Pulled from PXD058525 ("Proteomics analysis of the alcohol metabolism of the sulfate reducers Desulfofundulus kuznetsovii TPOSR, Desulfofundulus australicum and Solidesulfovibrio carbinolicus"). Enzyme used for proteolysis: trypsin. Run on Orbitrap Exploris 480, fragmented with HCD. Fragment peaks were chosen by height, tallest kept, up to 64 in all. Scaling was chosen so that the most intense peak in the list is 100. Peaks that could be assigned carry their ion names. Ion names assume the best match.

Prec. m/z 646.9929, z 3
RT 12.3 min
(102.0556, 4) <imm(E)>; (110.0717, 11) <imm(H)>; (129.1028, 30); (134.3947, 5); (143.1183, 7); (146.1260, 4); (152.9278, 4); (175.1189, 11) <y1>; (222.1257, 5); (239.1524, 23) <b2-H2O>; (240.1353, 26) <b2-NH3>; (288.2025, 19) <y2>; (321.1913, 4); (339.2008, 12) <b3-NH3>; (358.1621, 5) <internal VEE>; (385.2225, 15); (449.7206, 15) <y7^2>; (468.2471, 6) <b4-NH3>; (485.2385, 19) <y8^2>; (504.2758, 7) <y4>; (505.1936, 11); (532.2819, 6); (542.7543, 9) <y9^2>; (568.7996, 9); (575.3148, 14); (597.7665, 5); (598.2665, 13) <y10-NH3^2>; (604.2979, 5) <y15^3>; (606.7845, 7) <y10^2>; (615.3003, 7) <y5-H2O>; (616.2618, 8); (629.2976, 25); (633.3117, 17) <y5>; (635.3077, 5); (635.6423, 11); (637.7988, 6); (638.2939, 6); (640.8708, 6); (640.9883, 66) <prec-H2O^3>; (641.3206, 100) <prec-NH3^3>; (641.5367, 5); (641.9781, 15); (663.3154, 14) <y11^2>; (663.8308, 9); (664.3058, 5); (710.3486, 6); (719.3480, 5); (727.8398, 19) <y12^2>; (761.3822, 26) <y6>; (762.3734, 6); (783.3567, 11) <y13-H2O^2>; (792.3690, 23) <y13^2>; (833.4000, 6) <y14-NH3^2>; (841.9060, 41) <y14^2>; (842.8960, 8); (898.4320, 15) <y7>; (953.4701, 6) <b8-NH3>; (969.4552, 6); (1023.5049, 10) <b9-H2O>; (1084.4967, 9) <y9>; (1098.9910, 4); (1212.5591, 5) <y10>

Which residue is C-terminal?
Arginine, R.

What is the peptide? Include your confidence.
1) QKVEELQDAHQESELR (99%)